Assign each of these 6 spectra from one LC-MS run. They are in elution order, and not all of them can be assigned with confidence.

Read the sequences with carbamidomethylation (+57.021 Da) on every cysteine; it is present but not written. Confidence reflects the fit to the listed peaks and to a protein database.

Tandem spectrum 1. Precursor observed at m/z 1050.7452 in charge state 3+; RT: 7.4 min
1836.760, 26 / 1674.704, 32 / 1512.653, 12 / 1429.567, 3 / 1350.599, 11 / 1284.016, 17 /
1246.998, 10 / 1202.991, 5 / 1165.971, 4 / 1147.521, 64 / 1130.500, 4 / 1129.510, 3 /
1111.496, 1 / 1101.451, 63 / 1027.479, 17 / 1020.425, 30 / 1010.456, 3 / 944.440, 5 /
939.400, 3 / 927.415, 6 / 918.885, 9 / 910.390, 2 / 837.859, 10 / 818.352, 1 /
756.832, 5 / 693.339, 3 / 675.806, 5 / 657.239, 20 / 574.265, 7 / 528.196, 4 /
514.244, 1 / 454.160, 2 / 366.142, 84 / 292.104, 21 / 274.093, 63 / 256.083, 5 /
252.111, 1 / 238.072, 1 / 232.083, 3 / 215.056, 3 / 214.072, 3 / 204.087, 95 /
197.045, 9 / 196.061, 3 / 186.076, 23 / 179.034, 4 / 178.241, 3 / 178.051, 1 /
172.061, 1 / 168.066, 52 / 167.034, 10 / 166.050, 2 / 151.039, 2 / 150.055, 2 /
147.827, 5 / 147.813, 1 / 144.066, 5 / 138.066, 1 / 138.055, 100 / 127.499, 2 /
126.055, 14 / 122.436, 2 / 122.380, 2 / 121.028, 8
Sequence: unassigned

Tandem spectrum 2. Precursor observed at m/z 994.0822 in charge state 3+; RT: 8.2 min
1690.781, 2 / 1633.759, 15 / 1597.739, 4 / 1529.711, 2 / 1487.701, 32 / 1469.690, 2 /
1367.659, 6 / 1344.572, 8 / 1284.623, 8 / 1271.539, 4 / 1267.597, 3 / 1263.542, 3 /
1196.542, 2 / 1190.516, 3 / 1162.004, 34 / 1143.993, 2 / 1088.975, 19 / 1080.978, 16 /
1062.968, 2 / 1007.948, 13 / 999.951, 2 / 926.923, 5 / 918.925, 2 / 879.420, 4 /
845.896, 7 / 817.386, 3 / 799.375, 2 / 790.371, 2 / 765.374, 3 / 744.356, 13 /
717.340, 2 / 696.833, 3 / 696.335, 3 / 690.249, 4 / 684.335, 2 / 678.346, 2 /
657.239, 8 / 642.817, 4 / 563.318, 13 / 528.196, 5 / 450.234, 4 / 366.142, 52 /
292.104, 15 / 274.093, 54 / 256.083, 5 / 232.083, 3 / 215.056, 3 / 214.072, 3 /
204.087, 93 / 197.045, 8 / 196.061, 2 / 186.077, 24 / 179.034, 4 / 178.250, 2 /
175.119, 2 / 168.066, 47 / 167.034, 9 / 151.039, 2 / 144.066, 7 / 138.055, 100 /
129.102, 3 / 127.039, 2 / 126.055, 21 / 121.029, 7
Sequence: YKN(HexNAc3Hex4Fuc1NeuAc1)NSDISSTR with an M+1 precursor - highly likely
Mods: an N-glycan of composition HexNAc3Hex4Fuc1NeuAc1 on N3
Calculated mass: 2978.2133 Da
Intensity explained: 75%
Taxon: Homo sapiens
Fragment matches:
| m/z | ion |
|---|---|
| 138.06 | HexNAc fragment oxonium |
| 204.09 | HexNAc oxonium |
| 274.09 | NeuAc-H2O oxonium |
| 366.14 | HexHexNAc oxonium |
| 168.07 | HexNAc-2H2O oxonium |
| 1487.70 | Y1 |
| 186.08 | HexNAc-H2O oxonium |
| 1088.98 | Y5++ |
| 292.10 | NeuAc oxonium |
| 1633.76 | Y1+Fuc |
| 744.36 | Y1++ |
| 1007.95 | Y4++ |
| 563.32 | y5 |
| 657.24 | HexHexNAcNeuAc oxonium |
| 1284.62 | Y0 |
| 144.07 | HexNAc fragment oxonium |
| 845.90 | Y2++ |
| 528.20 | Hex2HexNAc oxonium |
| 926.92 | Y3++ |
| 642.82 | Y0++ |
| 450.23 | y4 |
| 879.42 | y8 |
| 765.37 | y7 |
| 817.39 | b7-H2O |
| 1690.78 | Y2 |
| 918.93 | Y2+Fuc++ |
| 678.35 | y6 |
| 175.12 | y1 |

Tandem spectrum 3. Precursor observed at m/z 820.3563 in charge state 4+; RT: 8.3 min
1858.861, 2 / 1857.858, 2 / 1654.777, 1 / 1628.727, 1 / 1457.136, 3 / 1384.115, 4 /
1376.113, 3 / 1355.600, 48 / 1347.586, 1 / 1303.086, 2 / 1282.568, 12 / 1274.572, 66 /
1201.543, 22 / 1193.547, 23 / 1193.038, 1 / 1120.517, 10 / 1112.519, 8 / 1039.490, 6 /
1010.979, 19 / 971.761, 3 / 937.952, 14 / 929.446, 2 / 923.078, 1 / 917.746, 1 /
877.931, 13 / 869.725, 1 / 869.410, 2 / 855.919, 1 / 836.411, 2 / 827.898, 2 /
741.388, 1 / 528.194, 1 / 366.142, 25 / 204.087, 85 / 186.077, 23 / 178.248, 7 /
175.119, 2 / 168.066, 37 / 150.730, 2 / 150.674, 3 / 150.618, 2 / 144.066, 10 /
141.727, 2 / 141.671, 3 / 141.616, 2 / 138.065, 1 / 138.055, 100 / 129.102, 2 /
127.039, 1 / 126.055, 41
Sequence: none found

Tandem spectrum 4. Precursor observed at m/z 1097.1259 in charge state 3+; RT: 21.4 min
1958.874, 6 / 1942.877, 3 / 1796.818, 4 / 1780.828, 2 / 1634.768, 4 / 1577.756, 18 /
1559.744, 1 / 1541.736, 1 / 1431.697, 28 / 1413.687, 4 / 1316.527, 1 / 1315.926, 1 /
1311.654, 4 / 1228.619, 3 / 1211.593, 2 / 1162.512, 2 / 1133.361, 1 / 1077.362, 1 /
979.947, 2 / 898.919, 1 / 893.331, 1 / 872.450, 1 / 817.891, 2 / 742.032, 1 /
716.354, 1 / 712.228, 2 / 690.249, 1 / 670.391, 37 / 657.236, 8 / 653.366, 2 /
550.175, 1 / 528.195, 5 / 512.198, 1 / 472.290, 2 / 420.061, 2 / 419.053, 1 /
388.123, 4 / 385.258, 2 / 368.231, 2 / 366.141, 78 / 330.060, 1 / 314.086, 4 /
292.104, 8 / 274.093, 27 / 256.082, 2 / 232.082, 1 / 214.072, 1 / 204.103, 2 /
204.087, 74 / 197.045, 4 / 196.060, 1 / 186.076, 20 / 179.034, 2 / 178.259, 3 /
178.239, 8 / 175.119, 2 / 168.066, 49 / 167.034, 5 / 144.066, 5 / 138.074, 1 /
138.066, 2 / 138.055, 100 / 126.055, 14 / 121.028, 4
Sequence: EN(HexNAc4Hex5Fuc1NeuAc1)ISDPTSPLR with an M+1 precursor - highly likely
Mods: an N-glycan of composition HexNAc4Hex5Fuc1NeuAc1 on N2
Calculated mass: 3287.3445 Da
Intensity explained: 84%
Taxon: Homo sapiens
Fragment matches:
| m/z | ion |
|---|---|
| 138.06 | HexNAc fragment oxonium |
| 366.14 | HexHexNAc oxonium |
| 204.09 | HexNAc oxonium |
| 168.07 | HexNAc-2H2O oxonium |
| 670.39 | y6 |
| 1431.70 | Y1 |
| 274.09 | NeuAc-H2O oxonium |
| 186.08 | HexNAc-H2O oxonium |
| 1577.76 | Y1+Fuc |
| 292.10 | NeuAc oxonium |
| 657.24 | HexHexNAcNeuAc oxonium |
| 1958.87 | Y4 |
| 528.20 | Hex2HexNAc oxonium |
| 144.07 | HexNAc fragment oxonium |
| 1634.77 | Y2 |
| 1228.62 | Y0 |
| 385.26 | y3 |
| 1780.83 | Y2+Fuc |
| 979.95 | Y4++ |
| 653.37 | y6-NH3 |
| 817.89 | Y2++ |
| 368.23 | y3-NH3 |
| 472.29 | y4 |
| 175.12 | y1 |
| 512.20 | HexHexNAcFuc oxonium |
| 898.92 | Y3++ |
| 716.35 | Y1++ |
| 872.45 | y8 |

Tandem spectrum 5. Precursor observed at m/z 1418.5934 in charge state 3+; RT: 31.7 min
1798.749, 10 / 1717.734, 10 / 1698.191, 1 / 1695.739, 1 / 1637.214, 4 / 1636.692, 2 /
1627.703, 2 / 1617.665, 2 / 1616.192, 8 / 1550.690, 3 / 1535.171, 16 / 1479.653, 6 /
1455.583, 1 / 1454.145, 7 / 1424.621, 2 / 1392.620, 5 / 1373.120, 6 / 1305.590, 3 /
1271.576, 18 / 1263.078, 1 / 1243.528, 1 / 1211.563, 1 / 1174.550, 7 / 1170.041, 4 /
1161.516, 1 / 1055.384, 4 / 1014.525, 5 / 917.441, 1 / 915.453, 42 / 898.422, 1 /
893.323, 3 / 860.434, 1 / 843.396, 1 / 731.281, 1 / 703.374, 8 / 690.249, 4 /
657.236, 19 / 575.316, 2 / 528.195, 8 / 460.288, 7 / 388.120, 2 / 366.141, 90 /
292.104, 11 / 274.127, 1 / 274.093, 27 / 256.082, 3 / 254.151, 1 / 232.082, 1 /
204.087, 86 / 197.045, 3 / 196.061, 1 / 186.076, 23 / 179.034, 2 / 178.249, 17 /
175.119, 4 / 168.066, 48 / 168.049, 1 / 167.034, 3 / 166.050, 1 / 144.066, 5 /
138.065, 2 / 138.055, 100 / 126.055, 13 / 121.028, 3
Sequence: GLTFQQN(HexNAc4Hex5NeuAc1)ASSMCVPDQDTAIR with an M+1 precursor - highly likely
Mods: an N-glycan of composition HexNAc4Hex5NeuAc1 on N7
Calculated mass: 4251.7452 Da
Intensity explained: 85%
Fragment matches:
| m/z | ion |
|---|---|
| 138.06 | HexNAc fragment oxonium |
| 366.14 | HexHexNAc oxonium |
| 204.09 | HexNAc oxonium |
| 168.07 | HexNAc-2H2O oxonium |
| 915.45 | y8 |
| 274.09 | NeuAc-H2O oxonium |
| 186.08 | HexNAc-H2O oxonium |
| 657.24 | HexHexNAcNeuAc oxonium |
| 1271.58 | Y1++ |
| 1535.17 | Y4++ |
| 292.10 | NeuAc oxonium |
| 703.37 | y6 |
| 1616.19 | Y5++ |
| 528.20 | Hex2HexNAc oxonium |
| 1454.15 | Y3++ |
| 460.29 | y4 |
| 1174.55 | y10 |
| 1479.65 | y13 |
| 1373.12 | Y2++ |
| 144.07 | HexNAc fragment oxonium |
| 1392.62 | y12 |
| 1014.53 | y9 |
| 1170.04 | Y0++ |
| 175.12 | y1 |
| 1305.59 | y11 |
| 1550.69 | y14 |
| 1636.69 | b15 |
| 1424.62 | b13 |
| 575.32 | y5 |
| 254.15 | b3-H2O |
| 898.42 | y8-NH3 |
| 843.40 | b8-NH3 |
| 860.43 | b8 |

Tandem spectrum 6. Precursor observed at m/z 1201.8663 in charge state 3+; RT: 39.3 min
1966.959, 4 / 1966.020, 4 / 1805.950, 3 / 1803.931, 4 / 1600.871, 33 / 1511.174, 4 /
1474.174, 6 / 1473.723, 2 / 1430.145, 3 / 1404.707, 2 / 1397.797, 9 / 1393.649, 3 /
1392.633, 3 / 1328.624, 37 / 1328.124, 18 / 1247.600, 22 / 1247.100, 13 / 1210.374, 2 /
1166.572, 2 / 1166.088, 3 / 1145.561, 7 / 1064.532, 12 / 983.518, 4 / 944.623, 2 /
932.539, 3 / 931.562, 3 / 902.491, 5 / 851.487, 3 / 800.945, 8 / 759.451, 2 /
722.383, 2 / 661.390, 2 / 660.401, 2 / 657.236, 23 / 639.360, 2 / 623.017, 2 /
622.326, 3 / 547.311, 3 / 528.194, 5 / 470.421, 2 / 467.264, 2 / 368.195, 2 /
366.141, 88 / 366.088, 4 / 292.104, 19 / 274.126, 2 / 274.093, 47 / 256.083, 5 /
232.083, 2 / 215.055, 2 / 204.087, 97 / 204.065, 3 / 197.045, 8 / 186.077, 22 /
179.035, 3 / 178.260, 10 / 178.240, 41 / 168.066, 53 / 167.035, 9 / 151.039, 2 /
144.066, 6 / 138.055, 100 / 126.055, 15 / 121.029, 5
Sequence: VPGN(HexNAc4Hex5NeuAc2)VTAVLGETLK with an M+1 precursor - highly likely
Mods: an N-glycan of composition HexNAc4Hex5NeuAc2 on N4
Calculated mass: 3601.5650 Da
Intensity explained: 69%
Taxon: Homo sapiens
Fragment matches:
| m/z | ion |
|---|---|
| 138.06 | HexNAc fragment oxonium |
| 204.09 | HexNAc oxonium |
| 366.14 | HexHexNAc oxonium |
| 168.07 | HexNAc-2H2O oxonium |
| 274.09 | NeuAc-H2O oxonium |
| 1600.87 | Y1 |
| 657.24 | HexHexNAcNeuAc oxonium |
| 186.08 | HexNAc-H2O oxonium |
| 292.10 | NeuAc oxonium |
| 1064.53 | Y4++ |
| 1397.80 | Y0 |
| 800.95 | Y1++ |
| 1145.56 | Y5++ |
| 144.07 | HexNAc fragment oxonium |
| 528.19 | Hex2HexNAc oxonium |
| 902.49 | Y2++ |
| 983.52 | Y3++ |
| 1803.93 | Y2 |
| 1966.02 | Y3 |
| 931.56 | y9 |
| 547.31 | y5 |
| 622.33 | b7-NH3 |
| 851.49 | b9 |
| 660.40 | y6 |
| 759.45 | y7 |
| 368.20 | b4 |
| 467.26 | b5 |

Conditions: The sample under study is from Homo sapiens. Recorded for this sample: material: blood plasma, purified IgG; clinical group: prostate carcinoma; extract: HILIC N-glycopeptide enrichment. Protein digestion was performed with trypsin. Data were collected with HCD fragmentation on Orbitrap Fusion Lumos.